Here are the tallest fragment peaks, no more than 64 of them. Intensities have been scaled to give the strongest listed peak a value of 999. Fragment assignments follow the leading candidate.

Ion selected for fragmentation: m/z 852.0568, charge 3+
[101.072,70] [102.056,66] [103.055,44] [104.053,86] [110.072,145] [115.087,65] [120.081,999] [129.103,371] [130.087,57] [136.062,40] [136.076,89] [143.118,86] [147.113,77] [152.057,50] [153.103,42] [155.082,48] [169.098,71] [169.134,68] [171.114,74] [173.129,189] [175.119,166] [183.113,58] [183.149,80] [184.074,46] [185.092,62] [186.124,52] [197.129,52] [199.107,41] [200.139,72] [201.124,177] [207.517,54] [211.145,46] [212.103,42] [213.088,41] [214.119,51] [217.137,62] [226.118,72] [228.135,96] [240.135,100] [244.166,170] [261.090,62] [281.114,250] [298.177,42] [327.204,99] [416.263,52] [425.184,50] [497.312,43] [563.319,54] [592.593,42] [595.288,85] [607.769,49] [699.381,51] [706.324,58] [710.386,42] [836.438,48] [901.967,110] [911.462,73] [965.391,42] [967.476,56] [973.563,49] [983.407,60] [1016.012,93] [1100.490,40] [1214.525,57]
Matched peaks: 147.113 y1; 244.166 y2; 425.184 y3; 595.288 y5; 836.438 y7; 967.476 y8; 1100.490 b10; 1214.525 b11; 607.769 b11^2; 129.103 y1-18; 130.087 y1-17; 327.204 y3-98; 497.312 y5-98; 706.324 y6-17; 213.088 b2-18; 983.407 b9-18; 102.056 a1; 101.072 immonium Q; 104.053 immonium M
Proposed peptides:
1. ETDGERDPTVNLMEMIQGLT(ph)PK | 90%
Modified residues: phosphorylation on T20
Theoretical neutral mass: 2553.1492 Da
Precursor error: -0.2 ppm
Intensity explained: 27%
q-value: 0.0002
Taxon: Neurospora crassa

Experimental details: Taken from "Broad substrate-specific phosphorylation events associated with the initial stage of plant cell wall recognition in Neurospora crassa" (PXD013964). Species: Neurospora crassa. Sample details: strain: FGSC 2489; genotype: wild type; medium: Vogel's salts, pre-grown on 2% sucrose; treatment: glucomannodextrins; dose: 2 mM; time: 2 minute; extract: IMAC phosphopeptide enrichment. The digestion used trypsin. Acquisition instrument: Q Exactive.